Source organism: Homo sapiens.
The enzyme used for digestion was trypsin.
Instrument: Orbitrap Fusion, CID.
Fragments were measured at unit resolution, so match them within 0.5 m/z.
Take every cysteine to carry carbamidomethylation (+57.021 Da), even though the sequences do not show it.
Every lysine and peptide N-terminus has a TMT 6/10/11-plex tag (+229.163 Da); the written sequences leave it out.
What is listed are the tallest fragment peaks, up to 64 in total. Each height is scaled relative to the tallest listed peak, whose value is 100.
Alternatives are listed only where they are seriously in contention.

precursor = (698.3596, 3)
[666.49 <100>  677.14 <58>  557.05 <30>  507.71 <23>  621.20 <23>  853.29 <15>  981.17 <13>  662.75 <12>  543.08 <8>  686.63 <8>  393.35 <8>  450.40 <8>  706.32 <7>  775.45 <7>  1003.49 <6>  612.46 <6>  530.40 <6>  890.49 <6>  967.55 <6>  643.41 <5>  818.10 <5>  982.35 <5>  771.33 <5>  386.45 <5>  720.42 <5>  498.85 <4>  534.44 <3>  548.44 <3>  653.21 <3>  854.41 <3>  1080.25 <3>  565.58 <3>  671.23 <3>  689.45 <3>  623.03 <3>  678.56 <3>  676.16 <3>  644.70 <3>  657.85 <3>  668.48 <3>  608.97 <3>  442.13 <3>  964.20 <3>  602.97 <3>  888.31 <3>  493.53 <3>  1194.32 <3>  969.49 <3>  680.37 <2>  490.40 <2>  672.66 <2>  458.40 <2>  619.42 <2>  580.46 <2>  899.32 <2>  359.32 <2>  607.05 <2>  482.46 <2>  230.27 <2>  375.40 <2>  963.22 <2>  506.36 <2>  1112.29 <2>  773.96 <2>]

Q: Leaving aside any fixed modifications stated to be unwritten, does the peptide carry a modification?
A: No, nothing to report.

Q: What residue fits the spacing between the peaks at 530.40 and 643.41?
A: The gap amounts to 113.01; the matching residue is leucine or isoleucine (L/I) at residue mass 113.08.

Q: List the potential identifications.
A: {"YHLQQNVQFSEDTVR": 0.99}

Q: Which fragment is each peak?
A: b1+ (393.35), y4+ (490.40), b6++ (507.71), b2+ (530.40), b7++ (557.05), y5+ (619.42), b8++ (621.20), b3+ (643.41), y6+ (706.32), b4+ (771.33), y7+ (853.29), y7+ iso1 (854.41), y8+ (981.17), y8+ iso1 (982.35)

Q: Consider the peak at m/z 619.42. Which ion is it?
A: m/z 619.42 is assigned as y5+, that is, the last 5 residues (EDTVR), charge 1+.

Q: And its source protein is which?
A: Serine/threonine-protein kinase 32C (STK32C, Q86UX6), residues 180 to 194.